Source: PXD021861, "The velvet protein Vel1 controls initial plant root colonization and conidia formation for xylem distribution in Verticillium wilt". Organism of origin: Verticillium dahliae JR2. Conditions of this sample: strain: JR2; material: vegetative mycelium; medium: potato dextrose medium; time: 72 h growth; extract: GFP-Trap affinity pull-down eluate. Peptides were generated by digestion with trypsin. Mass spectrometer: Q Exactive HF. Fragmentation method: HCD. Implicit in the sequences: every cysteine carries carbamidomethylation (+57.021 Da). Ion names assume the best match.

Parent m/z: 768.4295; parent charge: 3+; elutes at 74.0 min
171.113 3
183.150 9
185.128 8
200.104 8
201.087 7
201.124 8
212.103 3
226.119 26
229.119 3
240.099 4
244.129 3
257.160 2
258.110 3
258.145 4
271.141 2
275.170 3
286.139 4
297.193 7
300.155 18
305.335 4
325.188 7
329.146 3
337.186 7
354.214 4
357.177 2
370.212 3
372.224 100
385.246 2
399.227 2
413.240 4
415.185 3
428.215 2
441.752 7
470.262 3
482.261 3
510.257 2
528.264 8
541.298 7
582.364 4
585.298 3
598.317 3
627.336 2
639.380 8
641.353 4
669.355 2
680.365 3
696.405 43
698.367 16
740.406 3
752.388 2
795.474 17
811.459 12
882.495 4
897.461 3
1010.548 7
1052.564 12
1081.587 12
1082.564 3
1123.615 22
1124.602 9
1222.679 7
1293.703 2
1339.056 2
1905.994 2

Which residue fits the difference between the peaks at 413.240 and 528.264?
The two peaks differ by 115.024; this matches aspartate (D), residue mass 115.027.

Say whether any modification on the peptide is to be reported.
None.

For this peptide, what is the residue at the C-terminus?
K (lysine).

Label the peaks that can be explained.
275.17 (y2) | 372.22 (y3) | 582.36 (y5) | 639.38 (y6) | 696.41 (y7) | 795.47 (y8) | 1052.56 (y10) | 1123.62 (y11) | 1222.68 (y12) | 1293.70 (y13) | 185.13 (b2) | 300.16 (b3) | 413.24 (b4) | 528.26 (b5) | 641.35 (b6) | 698.37 (b7) | 811.46 (b8) | 882.50 (b9) | 1010.55 (b10) | 1081.59 (b11) | 257.16 (y2-H2O) | 258.15 (y2-NH3) | 354.21 (y3-H2O) | 510.26 (b5-H2O) | 680.37 (b7-H2O) | 385.25 (a4) | 171.11 (int LG) | 200.10 (int AQ) | 201.09 (int AE) | 201.12 (int DI-CO) | 212.10 (int GGP) | 226.12 (int PQ) | 229.12 (int DI) | 240.10 (int EQ-H2O) | 258.11 (int EQ) | 271.14 (int AQA) | 286.14 (int DLG) | 325.19 (int GGPI) | 329.15 (int AEQ) | 357.18 (int EQV) | 370.21 (int GLAQ) | 399.23 (int IDLG) | 415.19 (int ADID) | 428.22 (int VAEQ)

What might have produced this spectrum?
LADIDLGLAQAVAEQVGGPIPQK
Confidence: very high

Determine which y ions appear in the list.
y2, y3, y5, y6, y7, y8, y10, y11, y12 and y13.

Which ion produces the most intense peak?
m/z 372.224 represents y3, namely the last 3 residues (PQK), charge 1+.

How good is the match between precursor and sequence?
The m/z calculates to 768.4250, so the error is +5.8 ppm.